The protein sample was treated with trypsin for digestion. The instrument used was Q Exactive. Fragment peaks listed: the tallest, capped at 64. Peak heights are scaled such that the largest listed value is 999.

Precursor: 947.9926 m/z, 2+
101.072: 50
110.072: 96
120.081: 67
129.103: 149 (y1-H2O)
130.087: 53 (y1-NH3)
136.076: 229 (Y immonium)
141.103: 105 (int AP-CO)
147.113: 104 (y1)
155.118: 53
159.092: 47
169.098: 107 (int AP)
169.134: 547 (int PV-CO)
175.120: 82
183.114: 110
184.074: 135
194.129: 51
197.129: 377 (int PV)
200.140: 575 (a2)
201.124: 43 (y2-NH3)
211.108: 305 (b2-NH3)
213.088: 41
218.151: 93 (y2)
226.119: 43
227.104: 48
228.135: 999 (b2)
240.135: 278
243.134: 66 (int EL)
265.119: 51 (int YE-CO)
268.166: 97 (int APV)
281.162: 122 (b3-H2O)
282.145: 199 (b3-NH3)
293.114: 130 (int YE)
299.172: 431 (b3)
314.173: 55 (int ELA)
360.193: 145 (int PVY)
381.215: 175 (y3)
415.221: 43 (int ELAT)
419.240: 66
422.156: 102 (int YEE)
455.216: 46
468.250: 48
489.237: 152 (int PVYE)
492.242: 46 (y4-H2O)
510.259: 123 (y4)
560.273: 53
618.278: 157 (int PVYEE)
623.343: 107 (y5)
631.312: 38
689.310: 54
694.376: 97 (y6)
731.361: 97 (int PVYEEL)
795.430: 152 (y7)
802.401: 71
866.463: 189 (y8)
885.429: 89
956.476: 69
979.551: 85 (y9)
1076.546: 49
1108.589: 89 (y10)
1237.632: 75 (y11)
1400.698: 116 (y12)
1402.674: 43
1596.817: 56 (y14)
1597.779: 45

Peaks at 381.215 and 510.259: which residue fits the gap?
Between the peaks lies a gap of 129.044, matching glutamate (E), for which the residue mass is 129.043.

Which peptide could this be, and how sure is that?
NLAPVYEELATALEYAK
Conf.: very strong, 99%

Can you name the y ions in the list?
y1, y2, y3, y4, y5, y6, y7, y8, y9, y10, y11, y12 and y14.

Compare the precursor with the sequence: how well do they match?
With a calculated m/z of 947.9935, the error comes to -0.9 ppm.